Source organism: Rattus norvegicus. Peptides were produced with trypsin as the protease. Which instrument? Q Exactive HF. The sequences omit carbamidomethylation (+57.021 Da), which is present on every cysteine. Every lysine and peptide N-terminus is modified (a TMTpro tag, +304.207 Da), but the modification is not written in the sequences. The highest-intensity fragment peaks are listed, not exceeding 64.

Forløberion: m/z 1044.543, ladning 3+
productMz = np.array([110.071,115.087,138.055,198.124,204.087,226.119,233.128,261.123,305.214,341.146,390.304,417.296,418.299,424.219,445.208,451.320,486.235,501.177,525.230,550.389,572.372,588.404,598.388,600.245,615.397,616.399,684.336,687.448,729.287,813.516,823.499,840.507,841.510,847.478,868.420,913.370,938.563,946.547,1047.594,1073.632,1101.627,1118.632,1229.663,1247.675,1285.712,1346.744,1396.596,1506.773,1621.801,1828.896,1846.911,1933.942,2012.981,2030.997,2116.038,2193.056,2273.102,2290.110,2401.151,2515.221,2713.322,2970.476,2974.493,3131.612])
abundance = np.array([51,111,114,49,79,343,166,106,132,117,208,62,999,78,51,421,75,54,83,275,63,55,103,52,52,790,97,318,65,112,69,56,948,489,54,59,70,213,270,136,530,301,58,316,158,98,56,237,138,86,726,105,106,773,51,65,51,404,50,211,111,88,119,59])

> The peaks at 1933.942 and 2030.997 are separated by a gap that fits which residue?
Between the peaks lies a gap of 97.055, matching proline (P), for which the residue mass is 97.053.

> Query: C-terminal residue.
Lysine, written K.

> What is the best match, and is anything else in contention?
LPTPQPYPSPQDCVEATVCHVK 99%

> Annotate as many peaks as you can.
Imm-H 110.07, PQ-CO internal 198.12, PQ internal 226.12, PY-CO internal 233.13, PY internal 261.12, tag ion 305.21, PQD internal 341.15, a1 390.30, b1 418.30, PTPQ internal 424.22, PYPS internal 445.21, y1 451.32, PQPY internal 486.24, PQDC internal 501.18, PSPQD internal 525.23, y2 550.39, a3 588.40, b3-H2O 598.39, PQDCV internal 600.25, b3 616.40, PTPQPY internal 684.34, y3 687.45, PQDCVE internal 729.29, a5 813.52, b5-H2O 823.50, b5 841.51, y4 847.48, b6 938.56, y5 946.55, y6 1047.59, a7 1073.63, b7 1101.63, y7 1118.63, y8-H2O 1229.66, y8 1247.68, b9 1285.71, y9 1346.74, y10 1506.77, y11 1621.80, y13-H2O 1828.90, y13 1846.91, y14 1933.94, y15-H2O 2012.98, y15 2031.00, y17-H2O 2273.10, y18-H2O 2401.15, precursor 3131.61